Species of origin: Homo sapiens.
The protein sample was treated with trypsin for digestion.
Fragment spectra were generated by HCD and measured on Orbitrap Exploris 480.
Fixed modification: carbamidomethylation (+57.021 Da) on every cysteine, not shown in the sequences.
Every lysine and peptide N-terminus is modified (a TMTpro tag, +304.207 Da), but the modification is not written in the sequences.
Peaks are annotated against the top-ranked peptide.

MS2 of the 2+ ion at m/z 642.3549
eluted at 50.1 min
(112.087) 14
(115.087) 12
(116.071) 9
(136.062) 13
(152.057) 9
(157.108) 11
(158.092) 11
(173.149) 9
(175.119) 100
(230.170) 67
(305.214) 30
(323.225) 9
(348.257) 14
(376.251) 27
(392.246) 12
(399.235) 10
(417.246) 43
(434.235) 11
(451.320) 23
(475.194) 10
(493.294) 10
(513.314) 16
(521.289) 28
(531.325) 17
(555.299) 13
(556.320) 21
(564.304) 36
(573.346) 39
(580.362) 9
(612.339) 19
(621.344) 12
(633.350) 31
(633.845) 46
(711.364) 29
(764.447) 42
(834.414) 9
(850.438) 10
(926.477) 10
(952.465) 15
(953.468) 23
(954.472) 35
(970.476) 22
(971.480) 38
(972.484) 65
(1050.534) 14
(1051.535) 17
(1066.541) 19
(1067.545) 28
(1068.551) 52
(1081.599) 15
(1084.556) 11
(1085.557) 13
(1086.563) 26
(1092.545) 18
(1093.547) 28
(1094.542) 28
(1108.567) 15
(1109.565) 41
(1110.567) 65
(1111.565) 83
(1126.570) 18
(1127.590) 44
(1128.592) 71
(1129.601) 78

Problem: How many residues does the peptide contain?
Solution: 8 residues.

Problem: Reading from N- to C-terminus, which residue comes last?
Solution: Arginine (R)

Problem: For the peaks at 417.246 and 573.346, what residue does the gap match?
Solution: The match is arginine (R): gap 156.100, residue mass 156.101.

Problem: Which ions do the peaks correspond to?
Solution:
mz,ion
175.119,y1
417.246,y3
573.346,y4
376.251,b1
711.364,b4
434.235,b5++
555.299,b7++
157.108,y1-H2O
158.092,y1-NH3
399.235,y3-H2O
556.320,y4-NH3
850.438,b5-NH3
348.257,a1
633.350,parent-H2O++
633.845,parent-NH3++
112.087,imm. R-NH3
305.214,whole tag

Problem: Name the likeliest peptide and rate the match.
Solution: AYGDRIER [0.95]

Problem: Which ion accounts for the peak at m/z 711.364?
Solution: The m/z 711.364 peak is b4, meaning the first 4 residues (AYGD), charge 1+.